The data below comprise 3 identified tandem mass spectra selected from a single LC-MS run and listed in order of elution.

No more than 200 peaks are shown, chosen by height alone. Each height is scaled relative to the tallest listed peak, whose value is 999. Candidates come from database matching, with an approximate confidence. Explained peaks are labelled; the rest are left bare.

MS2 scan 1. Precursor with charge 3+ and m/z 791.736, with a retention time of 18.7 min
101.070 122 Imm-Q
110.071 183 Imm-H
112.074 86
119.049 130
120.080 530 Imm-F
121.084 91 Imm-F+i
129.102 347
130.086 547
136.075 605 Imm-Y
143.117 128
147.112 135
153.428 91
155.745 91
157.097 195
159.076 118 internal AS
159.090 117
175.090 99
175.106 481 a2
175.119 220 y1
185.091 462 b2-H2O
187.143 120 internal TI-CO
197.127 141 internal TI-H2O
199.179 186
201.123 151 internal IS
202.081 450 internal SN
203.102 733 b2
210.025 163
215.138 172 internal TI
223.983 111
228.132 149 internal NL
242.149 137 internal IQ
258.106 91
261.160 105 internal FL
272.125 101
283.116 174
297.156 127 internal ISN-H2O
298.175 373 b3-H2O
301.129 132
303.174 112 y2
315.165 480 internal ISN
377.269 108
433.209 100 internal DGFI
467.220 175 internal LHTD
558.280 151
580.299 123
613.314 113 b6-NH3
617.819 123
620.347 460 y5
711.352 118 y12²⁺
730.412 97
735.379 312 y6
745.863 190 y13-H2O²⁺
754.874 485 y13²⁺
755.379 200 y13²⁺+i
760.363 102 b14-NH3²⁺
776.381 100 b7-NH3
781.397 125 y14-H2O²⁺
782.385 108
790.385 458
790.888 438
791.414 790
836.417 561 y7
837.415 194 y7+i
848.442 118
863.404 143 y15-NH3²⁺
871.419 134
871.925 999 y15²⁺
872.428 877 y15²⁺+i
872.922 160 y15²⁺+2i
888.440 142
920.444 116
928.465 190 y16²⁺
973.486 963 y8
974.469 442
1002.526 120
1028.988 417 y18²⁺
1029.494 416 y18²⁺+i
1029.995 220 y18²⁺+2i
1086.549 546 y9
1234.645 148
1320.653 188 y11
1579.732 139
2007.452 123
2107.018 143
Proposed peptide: TTISNLYASTSFLHTDGFIQR isolated at M+1 99%
Intensity explained: 67% | Taxon: Dictyostelium discoideum | Observed mass: 2372.186 Da (M+1 peak) | Order taken from the database: S4-N5, Y7-A8, S11-F12, G17-I19

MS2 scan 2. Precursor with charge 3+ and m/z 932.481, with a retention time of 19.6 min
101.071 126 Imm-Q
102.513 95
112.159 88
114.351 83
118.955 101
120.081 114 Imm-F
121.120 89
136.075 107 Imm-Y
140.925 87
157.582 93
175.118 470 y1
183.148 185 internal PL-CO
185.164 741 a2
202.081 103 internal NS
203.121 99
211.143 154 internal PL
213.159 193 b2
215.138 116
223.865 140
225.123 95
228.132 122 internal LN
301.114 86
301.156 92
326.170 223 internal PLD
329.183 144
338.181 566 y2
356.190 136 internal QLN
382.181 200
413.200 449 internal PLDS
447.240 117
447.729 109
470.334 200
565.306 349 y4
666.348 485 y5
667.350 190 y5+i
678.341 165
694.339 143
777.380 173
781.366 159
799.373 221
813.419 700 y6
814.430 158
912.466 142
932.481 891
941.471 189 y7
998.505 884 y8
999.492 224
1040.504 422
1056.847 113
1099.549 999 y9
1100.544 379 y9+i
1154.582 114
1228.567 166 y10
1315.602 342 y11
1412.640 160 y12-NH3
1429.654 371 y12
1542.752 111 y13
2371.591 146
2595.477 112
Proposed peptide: LVPLDSPTTSIQLNSETGQFTNIYR isolated at M+1 99%
Intensity explained: 63% | Taxon: Dictyostelium discoideum | Observed mass: 2794.421 Da (M+1 peak) | Order taken from the database: L1-V2, P3-Q12, N22-I23

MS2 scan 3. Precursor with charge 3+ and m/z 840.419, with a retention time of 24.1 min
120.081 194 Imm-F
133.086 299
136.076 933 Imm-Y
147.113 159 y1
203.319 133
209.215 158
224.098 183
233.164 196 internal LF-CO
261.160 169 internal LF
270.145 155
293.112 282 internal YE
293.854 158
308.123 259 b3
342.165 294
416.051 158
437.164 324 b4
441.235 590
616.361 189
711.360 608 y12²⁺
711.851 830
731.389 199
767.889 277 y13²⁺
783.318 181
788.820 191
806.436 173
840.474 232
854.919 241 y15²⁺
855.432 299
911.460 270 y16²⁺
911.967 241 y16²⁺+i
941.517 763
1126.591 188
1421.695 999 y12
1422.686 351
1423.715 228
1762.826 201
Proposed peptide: SGYELFISSLPDLFEDRPSAFK isolated at M+1 90%
Intensity explained: 46% | Taxon: Dictyostelium discoideum | Observed mass: 2518.235 Da (M+1 peak) | Order taken from the database: S1-Y3, L5-F6, P11-F21

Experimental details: Species listed for the study: Dictyostelium discoideum and Salmonella enterica subsp. enterica serovar Typhimurium str. 14028S. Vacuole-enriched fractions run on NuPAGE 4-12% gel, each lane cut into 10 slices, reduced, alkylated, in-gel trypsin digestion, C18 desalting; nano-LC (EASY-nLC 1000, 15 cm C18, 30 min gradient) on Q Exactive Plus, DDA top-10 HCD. Proteins were subjected to digestion with trypsin. MS2 fragmentation method: HCD.